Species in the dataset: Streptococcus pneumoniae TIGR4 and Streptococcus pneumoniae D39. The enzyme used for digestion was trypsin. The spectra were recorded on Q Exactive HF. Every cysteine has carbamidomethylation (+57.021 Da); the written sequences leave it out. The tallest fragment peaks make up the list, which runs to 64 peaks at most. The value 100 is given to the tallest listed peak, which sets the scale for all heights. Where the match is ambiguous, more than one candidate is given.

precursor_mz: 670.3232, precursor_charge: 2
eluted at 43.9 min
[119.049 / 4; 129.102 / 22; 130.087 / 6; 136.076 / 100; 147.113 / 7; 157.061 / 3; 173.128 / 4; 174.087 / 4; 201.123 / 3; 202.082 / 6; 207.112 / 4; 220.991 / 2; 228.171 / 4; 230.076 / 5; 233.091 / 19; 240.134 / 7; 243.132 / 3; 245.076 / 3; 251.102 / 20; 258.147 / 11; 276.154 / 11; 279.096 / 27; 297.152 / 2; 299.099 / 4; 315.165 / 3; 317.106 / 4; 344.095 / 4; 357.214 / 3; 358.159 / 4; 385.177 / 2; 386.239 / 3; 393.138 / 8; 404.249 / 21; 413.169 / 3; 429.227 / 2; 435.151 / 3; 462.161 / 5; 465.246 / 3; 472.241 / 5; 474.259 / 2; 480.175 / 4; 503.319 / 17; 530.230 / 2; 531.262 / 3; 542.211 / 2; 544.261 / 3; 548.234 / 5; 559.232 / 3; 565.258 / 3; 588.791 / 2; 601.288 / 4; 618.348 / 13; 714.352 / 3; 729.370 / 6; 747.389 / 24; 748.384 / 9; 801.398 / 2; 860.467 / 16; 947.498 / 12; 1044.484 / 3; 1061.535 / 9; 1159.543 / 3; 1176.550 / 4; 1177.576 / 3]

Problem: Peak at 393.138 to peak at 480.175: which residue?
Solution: That is a gap of 87.037, so it matches serine (S) (residue mass 87.032).

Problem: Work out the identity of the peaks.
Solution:
* 147.113 = y1 +K
* 276.154 = y2 +E
* 404.249 = y3 +K
* 503.319 = y4 +V
* 618.348 = y5 +D
* 747.389 = y6 +E
* 860.467 = y7 +L
* 947.498 = y8 +S
* 474.259 = y8^2+
* 1061.535 = y9 +N
* 588.791 = y10^2+ +D
* 279.096 = b2 +YD
* 393.138 = b3 +N
* 480.175 = b4 +S
* 129.102 = y1-H2O
* 130.087 = y1-NH3
* 258.147 = y2-H2O
* 386.239 = y3-H2O
* 729.370 = y6-H2O
* 465.246 = y8-H2O^2+
* 1159.543 = y10-NH3
* 462.161 = b4-H2O
* 251.102 = a2
* 173.128 = SL-CO internal
* 174.087 = NS-CO internal
* 201.123 = SL internal
* 202.082 = NS internal
* 228.171 = VK internal
* 230.076 = DN internal
* 243.132 = LE internal
* 245.076 = ED internal
* 299.099 = DNS-H2O internal
* 315.165 = NSL internal
* 317.106 = DNS internal
* 357.214 = VKE internal
* 358.159 = LED internal
* 472.241 = EDVK internal
* 136.076 = immonium Y

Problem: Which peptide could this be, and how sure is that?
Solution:
#1 YDNSLEDVKEK, very high, 99%

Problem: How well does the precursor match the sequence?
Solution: Error in ppm: +1.1 (calculated m/z 670.3224).